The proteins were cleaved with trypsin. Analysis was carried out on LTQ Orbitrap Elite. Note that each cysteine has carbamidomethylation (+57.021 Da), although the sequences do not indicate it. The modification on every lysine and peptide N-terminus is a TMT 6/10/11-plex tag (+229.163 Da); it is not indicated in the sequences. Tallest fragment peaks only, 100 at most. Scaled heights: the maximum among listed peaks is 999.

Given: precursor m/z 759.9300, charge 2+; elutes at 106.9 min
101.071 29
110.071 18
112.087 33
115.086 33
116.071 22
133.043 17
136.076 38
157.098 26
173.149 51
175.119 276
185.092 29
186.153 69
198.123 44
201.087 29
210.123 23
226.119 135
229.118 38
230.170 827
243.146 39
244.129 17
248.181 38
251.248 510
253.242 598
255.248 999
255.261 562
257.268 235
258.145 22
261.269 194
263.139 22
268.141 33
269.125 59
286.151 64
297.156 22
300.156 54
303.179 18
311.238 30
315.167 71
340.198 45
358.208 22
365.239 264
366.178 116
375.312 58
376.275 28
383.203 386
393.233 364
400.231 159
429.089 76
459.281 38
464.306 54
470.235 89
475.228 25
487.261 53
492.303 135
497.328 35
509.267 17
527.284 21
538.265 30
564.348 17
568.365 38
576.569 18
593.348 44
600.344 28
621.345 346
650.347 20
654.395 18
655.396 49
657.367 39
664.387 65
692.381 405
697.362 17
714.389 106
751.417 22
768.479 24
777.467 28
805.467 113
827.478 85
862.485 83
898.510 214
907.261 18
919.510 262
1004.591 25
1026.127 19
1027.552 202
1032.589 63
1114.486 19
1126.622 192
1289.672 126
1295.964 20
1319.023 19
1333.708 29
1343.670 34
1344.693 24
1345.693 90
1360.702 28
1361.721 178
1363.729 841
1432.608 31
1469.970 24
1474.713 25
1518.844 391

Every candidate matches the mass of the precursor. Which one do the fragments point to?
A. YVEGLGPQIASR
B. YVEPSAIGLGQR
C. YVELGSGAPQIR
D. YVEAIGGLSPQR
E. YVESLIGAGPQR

Answer: D, YVEAIGGLSPQR. In terms of matched b and y ions, the counts are 7 for A, 8 for B, 7 for C, 19 for D and 9 for E.

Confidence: 99%
Labelled peaks:
- cleaved tag, 230.170
- b4, 692.381
- precursor, 1518.844
- y3-NH3, 383.203
- b1, 393.233
- b3, 621.345
- y1, 175.119
- a1, 365.239
- b7, 919.510
- y9, 898.510
- y10, 1027.552
- y11, 1126.622
- y3, 400.231
- b2, 492.303
- b5, 805.467
- y7, 714.389
- y4-NH3, 470.235
- y8, 827.478
- b6, 862.485
- internal GGLS, 315.167
- a4, 664.387
- y2-NH3, 286.151
- b8, 1032.589
- internal VEA, 300.156
- a2, 464.306
- y4, 487.261
- a3, 593.348
- y6, 657.367
- Y immonium, 136.076
- R-NH3 immonium, 112.087
- Q immonium, 101.071
- y5, 600.344
- a5, 777.467
- a8, 1004.591
- internal GLS, 258.145
- precursor-NH3++, 751.417
- y2, 303.179
- y7-NH3, 697.362